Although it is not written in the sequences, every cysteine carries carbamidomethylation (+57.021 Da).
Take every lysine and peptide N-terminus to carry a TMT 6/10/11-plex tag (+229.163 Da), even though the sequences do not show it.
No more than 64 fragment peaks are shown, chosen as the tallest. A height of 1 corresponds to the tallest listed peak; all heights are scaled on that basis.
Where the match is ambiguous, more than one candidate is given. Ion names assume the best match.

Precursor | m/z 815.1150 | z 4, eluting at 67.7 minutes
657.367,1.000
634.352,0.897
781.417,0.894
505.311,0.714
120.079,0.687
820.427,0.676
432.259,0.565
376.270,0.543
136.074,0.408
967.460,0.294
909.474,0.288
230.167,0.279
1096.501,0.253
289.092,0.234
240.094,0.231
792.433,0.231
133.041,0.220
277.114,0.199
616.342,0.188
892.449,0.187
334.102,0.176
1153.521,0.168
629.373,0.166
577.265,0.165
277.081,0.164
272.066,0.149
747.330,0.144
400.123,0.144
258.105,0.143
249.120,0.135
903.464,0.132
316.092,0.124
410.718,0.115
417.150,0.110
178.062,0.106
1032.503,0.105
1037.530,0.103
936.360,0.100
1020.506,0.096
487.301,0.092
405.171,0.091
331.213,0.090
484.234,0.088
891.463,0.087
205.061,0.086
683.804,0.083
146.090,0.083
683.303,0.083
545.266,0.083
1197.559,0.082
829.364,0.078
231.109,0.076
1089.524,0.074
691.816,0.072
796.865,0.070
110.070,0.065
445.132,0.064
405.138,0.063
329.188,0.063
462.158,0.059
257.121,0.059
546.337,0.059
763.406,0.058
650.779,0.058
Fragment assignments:
ion	m/z
y1	376.270
y2	505.311
y3	634.352
y4	781.417
y5	909.474
y6	1037.530
y7	1197.559
b1	331.213
b2	432.259
b4	657.367
b5	820.427
b6	967.460
b7	1096.501
b8	1153.521
y2-18	487.301
y3-18	616.342
y4-18	763.406
y5-18	891.463
y5-17	892.449
y6-17	1020.506
b6-64	903.464
b7-64	1032.503
b8-64	1089.524
a4	629.373
a5	792.433
internal GM[+15.9949]	205.061
internal EQ-18	240.094
internal FE-28	249.120
internal QQ	257.121
internal EQ	258.105
internal M[+15.9949]E	277.081
internal FE	277.114
internal QC	289.092
internal M[+15.9949]EG-18	316.092
internal M[+15.9949]EG	334.102
internal M[+15.9949]EQ	405.138
internal FEQ	405.171
internal QCQ	417.150
internal GM[+15.9949]EQ	462.158
imm(F)	120.079
imm(C(cam))	133.041
imm(Y)	136.074
intact tag	230.167
Rank 1: TTPQYM[+15.9949]EGM[+15.9949]EQVFEQCQQFEEK (prob. 99%)
Modifications: oxidation on M6 and oxidation on M9 | Calculated monoisotopic mass: 3256.4768 Da | Precursor error: -14.1 ppm | Share of listed intensity explained: 85% | Precursor neutral mass: 3256.431 Da | Order not shown by the fragments: P3-Q4, M9-Q15

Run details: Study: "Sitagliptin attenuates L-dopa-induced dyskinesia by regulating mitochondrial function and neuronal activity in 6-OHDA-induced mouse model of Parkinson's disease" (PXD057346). Organism(s): Mus musculus. Recorded for this sample: run type: fraction series; material: striatum; mixed conditions: vehicle + L-dopa and sitagliptin + L-dopa; fraction: fraction 11. The digesting enzyme was trypsin. The fragmentation method was HCD, and the measurements were made on Orbitrap Exploris 240.